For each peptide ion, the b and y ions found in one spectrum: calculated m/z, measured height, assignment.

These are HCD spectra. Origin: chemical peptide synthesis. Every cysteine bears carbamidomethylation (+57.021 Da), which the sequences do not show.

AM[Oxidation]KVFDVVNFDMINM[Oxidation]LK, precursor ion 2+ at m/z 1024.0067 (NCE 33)
mz = 147.1128 ab = 18 assignment = y1
mz = 219.0798 ab = 76 assignment = b2
mz = 260.1969 ab = 10 assignment = y2
mz = 347.1747 ab = 56 assignment = b3
mz = 407.2323 ab = 19 assignment = y3
mz = 446.2432 ab = 100 assignment = b4
mz = 521.2752 ab = 63 assignment = y4
mz = 593.3116 ab = 29 assignment = b5
mz = 634.3593 ab = 25 assignment = y5
mz = 708.3385 ab = 27 assignment = b6
mz = 765.3997 ab = 33 assignment = y6
mz = 807.4069 ab = 21 assignment = b7
mz = 880.4267 ab = 42 assignment = y7
mz = 906.4753 ab = 22 assignment = b8
mz = 914.9705 ab = 22 assignment = y15++
mz = 1027.4951 ab = 28 assignment = y8
mz = 1141.5381 ab = 55 assignment = y9
mz = 1240.6064 ab = 66 assignment = y10
mz = 1339.6748 ab = 31 assignment = y11
mz = 1454.7018 ab = 26 assignment = y12
mz = 1601.7703 ab = 42 assignment = y13

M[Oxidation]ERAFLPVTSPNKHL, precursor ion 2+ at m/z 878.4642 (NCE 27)
mz = 269.1608 ab = 100 assignment = y2
mz = 397.2558 ab = 9 assignment = y3
mz = 608.3515 ab = 26 assignment = y5
mz = 695.3835 ab = 12 assignment = y6
mz = 764.3760 ab = 29 assignment = b6
mz = 796.4312 ab = 10 assignment = y7
mz = 812.9169 ab = 29 assignment = b14++
mz = 960.4971 ab = 17 assignment = b8
mz = 992.5524 ab = 26 assignment = y9
mz = 1061.5448 ab = 15 assignment = b9
mz = 1105.6365 ab = 4 assignment = y10
mz = 1148.5769 ab = 38 assignment = b10
mz = 1359.6726 ab = 10 assignment = b12
mz = 1487.7675 ab = 38 assignment = b13

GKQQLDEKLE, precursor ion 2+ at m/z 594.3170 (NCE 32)
mz = 148.0604 ab = 34 assignment = y1
mz = 186.1237 ab = 100 assignment = b2
mz = 261.1445 ab = 74 assignment = y2
mz = 314.1823 ab = 52 assignment = b3
mz = 373.7002 ab = 2 assignment = y6++
mz = 389.2395 ab = 41 assignment = y3
mz = 437.7295 ab = 4 assignment = y7++
mz = 442.2408 ab = 21 assignment = b4
mz = 464.2484 ab = 11 assignment = b8++
mz = 501.7588 ab = 6 assignment = y8++
mz = 518.2820 ab = 41 assignment = y4
mz = 520.7904 ab = 71 assignment = b9++
mz = 555.3250 ab = 28 assignment = b5
mz = 565.8062 ab = 10 assignment = y9++
mz = 633.3090 ab = 47 assignment = y5
mz = 670.3519 ab = 38 assignment = b6
mz = 746.3931 ab = 40 assignment = y6
mz = 799.3945 ab = 39 assignment = b7
mz = 874.4517 ab = 30 assignment = y7
mz = 927.4894 ab = 48 assignment = b8
mz = 1002.5102 ab = 29 assignment = y8
mz = 1040.5735 ab = 5 assignment = b9

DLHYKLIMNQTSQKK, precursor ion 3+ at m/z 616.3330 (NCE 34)
mz = 147.1128 ab = 91 assignment = y1
mz = 229.1183 ab = 15 assignment = b2
mz = 275.2078 ab = 35 assignment = y2
mz = 296.1767 ab = 3 assignment = y5++
mz = 366.1772 ab = 100 assignment = b3
mz = 385.7134 ab = 14 assignment = b6++
mz = 403.2664 ab = 10 assignment = y3
mz = 417.2274 ab = 14 assignment = y7++
mz = 442.2554 ab = 11 assignment = b7++
mz = 482.7477 ab = 16 assignment = y8++
mz = 490.2984 ab = 32 assignment = y4
mz = 507.7757 ab = 7 assignment = b8++
mz = 529.2405 ab = 24 assignment = b4
mz = 539.2897 ab = 6 assignment = y9++
mz = 564.7972 ab = 3 assignment = b9++
mz = 591.3461 ab = 56 assignment = y5
mz = 595.8317 ab = 6 assignment = y10++
mz = 628.8264 ab = 4 assignment = b10++
mz = 657.3355 ab = 20 assignment = b5
mz = 659.8792 ab = 13 assignment = y11++
mz = 719.4046 ab = 21 assignment = y6
mz = 741.4109 ab = 20 assignment = y12++
mz = 770.4196 ab = 27 assignment = b6
mz = 809.9403 ab = 13 assignment = y13++
mz = 833.4476 ab = 39 assignment = y7
mz = 883.5036 ab = 14 assignment = b7
mz = 964.4880 ab = 24 assignment = y8
mz = 1014.5441 ab = 6 assignment = b8
mz = 1077.5721 ab = 8 assignment = y9
mz = 1190.6561 ab = 6 assignment = y10

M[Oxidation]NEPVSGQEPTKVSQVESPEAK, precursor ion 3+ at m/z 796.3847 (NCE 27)
mz = 147.1128 ab = 1 assignment = y1
mz = 218.1499 ab = 5 assignment = y2
mz = 262.0856 ab = 32 assignment = b2
mz = 391.1282 ab = 36 assignment = b3
mz = 444.2453 ab = 8 assignment = y4
mz = 531.2773 ab = 7 assignment = y5
mz = 587.2494 ab = 1 assignment = b5
mz = 601.3248 ab = 1 assignment = y11++
mz = 651.8486 ab = 1 assignment = y12++
mz = 660.3199 ab = 6 assignment = y6
mz = 700.3750 ab = 6 assignment = y13++
mz = 707.3376 ab = 1 assignment = b13++
mz = 731.3029 ab = 1 assignment = b7
mz = 759.3883 ab = 4 assignment = y7
mz = 764.8963 ab = 2 assignment = y14++
mz = 828.9256 ab = 1 assignment = y15++
mz = 857.4363 ab = 8 assignment = y16++
mz = 887.4469 ab = 1 assignment = y8
mz = 900.9523 ab = 25 assignment = y17++
mz = 950.4866 ab = 7 assignment = y18++
mz = 974.4789 ab = 9 assignment = y9
mz = 988.4041 ab = 1 assignment = b9
mz = 999.0129 ab = 100 assignment = y19++
mz = 1063.5342 ab = 9 assignment = y20++
mz = 1073.5474 ab = 5 assignment = y10
mz = 1120.5557 ab = 3 assignment = y21++
mz = 1201.6423 ab = 1 assignment = y11
mz = 1399.7427 ab = 8 assignment = y13
mz = 1528.7853 ab = 1 assignment = y14

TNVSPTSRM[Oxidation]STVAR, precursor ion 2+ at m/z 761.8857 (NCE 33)
mz = 175.1190 ab = 78 assignment = y1
mz = 216.0979 ab = 100 assignment = b2
mz = 315.1663 ab = 41 assignment = b3
mz = 345.2245 ab = 5 assignment = y3
mz = 402.1983 ab = 27 assignment = b4
mz = 446.2722 ab = 10 assignment = y4
mz = 533.3042 ab = 9 assignment = y5
mz = 561.2902 ab = 7 assignment = y10++
mz = 654.3405 ab = 6 assignment = y12++
mz = 680.3396 ab = 5 assignment = y6
mz = 1348.6526 ab = 17 assignment = b13